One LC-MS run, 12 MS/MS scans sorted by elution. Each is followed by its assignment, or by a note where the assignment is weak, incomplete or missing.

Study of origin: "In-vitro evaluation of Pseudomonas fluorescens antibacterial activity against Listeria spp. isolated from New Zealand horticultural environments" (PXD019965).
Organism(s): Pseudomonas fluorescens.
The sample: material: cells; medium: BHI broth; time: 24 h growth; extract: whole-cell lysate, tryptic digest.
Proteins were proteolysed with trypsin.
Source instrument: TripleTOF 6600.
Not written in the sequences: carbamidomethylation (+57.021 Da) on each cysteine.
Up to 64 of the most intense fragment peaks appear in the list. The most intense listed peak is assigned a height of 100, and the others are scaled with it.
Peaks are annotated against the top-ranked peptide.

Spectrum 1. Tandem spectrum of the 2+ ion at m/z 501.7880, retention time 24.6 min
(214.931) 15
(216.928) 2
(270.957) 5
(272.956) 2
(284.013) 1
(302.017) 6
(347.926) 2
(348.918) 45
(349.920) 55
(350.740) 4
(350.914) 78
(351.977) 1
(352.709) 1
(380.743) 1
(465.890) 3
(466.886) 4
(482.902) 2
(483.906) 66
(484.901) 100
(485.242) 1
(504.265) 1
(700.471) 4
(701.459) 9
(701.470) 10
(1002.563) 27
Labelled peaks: no ion series assigned
Match: no reliable match

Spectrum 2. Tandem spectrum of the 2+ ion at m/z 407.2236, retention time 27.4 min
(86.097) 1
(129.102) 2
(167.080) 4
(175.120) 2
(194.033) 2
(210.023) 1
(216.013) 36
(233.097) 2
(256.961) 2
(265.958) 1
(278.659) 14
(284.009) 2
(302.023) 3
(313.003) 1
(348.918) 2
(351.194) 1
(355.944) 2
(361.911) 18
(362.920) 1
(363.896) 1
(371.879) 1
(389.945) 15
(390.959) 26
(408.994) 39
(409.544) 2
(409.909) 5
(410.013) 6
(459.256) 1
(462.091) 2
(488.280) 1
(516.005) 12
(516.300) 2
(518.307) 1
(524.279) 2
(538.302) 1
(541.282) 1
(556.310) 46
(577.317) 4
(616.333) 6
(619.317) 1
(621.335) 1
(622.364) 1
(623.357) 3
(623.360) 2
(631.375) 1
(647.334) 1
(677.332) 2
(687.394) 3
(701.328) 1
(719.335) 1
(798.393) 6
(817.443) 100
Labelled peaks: no ion series assigned
Match: unknown

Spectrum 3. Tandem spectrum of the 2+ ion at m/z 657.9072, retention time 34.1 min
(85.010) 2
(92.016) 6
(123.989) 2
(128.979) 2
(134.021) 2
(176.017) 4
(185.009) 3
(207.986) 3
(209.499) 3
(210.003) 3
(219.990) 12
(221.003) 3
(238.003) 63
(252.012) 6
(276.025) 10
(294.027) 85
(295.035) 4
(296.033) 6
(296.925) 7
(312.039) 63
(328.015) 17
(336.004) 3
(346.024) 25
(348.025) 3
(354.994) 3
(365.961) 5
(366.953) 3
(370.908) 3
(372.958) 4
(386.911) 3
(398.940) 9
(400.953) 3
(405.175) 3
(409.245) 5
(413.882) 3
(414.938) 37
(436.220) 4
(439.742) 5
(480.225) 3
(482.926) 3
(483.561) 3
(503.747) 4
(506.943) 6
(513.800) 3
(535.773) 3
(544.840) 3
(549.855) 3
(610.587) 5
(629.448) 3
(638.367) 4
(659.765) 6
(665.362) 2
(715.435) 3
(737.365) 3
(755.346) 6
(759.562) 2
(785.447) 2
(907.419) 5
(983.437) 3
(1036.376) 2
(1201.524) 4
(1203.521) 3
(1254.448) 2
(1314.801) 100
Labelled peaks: no ion series assigned
Match: unknown

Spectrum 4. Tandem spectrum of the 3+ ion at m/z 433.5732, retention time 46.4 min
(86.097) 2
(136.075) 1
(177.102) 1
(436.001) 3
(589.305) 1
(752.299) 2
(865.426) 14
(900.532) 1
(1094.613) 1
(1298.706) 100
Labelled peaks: no ion series assigned
Match: no reliable match

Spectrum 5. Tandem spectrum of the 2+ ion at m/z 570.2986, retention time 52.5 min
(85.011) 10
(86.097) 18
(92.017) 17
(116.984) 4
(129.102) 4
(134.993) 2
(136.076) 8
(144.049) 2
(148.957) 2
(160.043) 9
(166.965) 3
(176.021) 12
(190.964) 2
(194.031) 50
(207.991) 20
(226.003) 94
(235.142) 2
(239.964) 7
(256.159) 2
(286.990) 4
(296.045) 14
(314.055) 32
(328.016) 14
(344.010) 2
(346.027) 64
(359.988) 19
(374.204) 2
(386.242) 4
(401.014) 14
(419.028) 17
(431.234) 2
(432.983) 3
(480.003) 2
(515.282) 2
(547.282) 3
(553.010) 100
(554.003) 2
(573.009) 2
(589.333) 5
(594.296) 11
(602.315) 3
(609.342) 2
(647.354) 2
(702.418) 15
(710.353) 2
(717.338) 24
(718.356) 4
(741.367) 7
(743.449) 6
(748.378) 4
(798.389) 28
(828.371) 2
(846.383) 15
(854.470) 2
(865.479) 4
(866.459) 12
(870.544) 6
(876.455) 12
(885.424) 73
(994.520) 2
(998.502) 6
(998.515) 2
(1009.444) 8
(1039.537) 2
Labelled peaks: 741.367 y6, 798.389 y7
Match: KRGGQEDPPR (0.40); or anything else (0.60)

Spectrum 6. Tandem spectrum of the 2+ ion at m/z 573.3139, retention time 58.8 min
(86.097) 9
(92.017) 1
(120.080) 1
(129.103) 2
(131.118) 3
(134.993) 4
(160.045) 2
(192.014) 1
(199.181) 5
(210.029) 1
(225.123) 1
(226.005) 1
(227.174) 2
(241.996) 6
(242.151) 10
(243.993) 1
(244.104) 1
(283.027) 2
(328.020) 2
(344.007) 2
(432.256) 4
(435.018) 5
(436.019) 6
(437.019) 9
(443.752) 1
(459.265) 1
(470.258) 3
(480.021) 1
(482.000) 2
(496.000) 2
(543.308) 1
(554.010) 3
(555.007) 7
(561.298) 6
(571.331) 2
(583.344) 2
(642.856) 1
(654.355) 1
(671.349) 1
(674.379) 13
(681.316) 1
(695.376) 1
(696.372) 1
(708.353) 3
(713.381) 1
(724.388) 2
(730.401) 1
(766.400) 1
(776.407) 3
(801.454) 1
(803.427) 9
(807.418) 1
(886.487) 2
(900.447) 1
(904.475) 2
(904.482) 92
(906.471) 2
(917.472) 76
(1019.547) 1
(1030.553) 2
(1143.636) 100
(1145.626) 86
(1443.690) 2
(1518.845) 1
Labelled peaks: no ion series assigned
Match: not identified
A peptide near this m/z would explain some peaks: IINEIEGISR/2 at m/z 572.32, with 227.174 b2, 432.256 y4, 470.258 b4, 561.298 y5, 583.344 b5, 674.379 y6, 803.427 y7, 917.472 y8, 1030.553 y9

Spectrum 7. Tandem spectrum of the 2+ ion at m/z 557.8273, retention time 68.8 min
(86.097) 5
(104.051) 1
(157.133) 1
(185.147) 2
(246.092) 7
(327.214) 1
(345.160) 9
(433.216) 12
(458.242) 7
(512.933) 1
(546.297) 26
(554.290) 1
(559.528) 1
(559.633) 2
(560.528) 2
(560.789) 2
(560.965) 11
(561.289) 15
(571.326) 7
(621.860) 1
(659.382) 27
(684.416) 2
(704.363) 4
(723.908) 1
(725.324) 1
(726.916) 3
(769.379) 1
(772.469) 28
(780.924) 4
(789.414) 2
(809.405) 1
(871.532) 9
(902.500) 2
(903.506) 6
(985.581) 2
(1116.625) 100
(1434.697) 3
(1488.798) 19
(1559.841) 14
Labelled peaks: no ion series assigned
Match: none found

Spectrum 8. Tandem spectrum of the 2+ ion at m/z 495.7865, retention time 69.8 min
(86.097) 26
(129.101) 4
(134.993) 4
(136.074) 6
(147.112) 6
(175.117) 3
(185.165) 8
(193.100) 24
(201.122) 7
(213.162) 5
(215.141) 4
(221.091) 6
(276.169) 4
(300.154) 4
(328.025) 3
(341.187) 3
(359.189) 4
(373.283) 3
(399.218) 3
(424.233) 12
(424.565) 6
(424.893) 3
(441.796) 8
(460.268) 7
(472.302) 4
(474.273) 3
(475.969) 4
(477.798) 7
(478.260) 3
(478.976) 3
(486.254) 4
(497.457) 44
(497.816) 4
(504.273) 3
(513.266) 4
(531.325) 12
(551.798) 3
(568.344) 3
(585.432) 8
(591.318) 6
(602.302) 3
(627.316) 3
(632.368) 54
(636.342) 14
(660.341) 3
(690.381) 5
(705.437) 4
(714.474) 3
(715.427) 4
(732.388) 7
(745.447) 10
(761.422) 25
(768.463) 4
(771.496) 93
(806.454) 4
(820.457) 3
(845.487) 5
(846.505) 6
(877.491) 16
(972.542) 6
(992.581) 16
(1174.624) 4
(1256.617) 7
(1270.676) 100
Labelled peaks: 86.097 imm(L/I), 129.101 y1-H2O, 147.112 y1, 341.187 b4-H2O, 359.189 b4, 373.283 y3, 632.368 y6, 806.454 y8, 877.491 y9
Match: LASSGAMLIK (0.25); or M[Oxidation]RRAALTR (0.10); or anything else (0.65)
More than one peptide fits the precursor and some of the fragments.

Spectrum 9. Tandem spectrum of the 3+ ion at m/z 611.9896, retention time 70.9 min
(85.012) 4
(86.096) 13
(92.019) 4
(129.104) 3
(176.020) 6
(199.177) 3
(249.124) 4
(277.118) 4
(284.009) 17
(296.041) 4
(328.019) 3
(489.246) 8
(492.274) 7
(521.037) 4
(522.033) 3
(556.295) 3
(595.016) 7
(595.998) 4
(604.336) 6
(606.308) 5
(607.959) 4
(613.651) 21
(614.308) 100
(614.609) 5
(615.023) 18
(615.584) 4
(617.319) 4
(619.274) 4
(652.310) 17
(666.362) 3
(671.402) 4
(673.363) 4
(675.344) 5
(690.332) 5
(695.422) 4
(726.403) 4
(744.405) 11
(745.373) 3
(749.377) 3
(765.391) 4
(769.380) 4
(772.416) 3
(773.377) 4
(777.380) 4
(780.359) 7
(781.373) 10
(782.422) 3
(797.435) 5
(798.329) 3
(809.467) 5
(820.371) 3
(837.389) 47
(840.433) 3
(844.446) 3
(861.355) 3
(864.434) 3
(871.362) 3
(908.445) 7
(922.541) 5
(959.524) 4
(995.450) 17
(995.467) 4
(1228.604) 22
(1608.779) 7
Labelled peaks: 86.096 imm(L/I), 556.295 b10++, 606.308 parent-NH3+++, 652.310 y4, 673.363 b12++
Match: KWSGTQPRGIAYWQR (0.25); or ALLEEGIARM[Oxidation]ERCLR isolated at M+1 (0.05); or anything else (0.70)
More than one peptide fits the precursor and some of the fragments.

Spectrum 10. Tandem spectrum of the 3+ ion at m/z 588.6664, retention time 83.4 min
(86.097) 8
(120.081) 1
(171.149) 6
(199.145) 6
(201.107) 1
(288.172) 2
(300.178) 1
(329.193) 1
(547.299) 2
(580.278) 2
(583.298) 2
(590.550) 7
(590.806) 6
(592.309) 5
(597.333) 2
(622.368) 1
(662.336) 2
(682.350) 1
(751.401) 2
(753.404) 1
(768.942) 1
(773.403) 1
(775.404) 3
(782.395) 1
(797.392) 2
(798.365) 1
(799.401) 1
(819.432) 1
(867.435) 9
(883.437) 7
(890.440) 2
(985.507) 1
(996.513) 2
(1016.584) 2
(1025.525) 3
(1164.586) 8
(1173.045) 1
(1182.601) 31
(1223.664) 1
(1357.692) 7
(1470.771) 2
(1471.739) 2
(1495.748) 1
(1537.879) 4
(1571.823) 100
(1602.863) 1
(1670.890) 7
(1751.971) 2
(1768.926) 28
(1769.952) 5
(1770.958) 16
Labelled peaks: no ion series assigned
Match: not identified

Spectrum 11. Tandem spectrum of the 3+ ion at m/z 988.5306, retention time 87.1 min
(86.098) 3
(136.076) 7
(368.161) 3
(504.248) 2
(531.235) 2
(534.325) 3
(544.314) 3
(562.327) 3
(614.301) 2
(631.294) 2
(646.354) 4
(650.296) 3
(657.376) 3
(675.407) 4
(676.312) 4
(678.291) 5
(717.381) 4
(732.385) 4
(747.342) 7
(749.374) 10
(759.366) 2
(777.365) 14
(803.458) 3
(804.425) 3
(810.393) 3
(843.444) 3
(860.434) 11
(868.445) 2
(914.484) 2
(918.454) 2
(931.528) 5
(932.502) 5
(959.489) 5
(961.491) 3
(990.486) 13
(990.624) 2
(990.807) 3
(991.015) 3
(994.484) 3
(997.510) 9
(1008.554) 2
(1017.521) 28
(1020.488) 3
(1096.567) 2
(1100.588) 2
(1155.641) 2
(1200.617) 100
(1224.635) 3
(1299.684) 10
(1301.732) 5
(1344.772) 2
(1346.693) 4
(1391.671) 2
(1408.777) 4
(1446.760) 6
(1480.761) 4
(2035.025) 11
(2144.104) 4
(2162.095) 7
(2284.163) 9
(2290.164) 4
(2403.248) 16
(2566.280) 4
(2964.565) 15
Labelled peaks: no ion series assigned
Match: unidentified

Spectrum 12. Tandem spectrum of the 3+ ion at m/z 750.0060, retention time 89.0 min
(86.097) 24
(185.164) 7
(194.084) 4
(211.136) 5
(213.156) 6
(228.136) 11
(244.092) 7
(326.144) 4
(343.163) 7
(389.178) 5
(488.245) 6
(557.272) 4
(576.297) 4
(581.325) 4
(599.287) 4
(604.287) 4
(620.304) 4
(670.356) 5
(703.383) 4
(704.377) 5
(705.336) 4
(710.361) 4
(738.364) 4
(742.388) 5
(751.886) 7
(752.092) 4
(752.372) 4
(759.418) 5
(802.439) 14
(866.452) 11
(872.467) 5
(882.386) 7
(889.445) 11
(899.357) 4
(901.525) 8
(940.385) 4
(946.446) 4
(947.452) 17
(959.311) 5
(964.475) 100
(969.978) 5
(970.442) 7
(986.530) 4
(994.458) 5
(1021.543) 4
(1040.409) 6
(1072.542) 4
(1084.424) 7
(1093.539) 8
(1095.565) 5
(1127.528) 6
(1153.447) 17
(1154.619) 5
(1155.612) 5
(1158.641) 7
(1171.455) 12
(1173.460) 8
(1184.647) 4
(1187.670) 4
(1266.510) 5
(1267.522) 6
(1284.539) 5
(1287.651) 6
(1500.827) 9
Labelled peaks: no ion series assigned
Match: no reliable match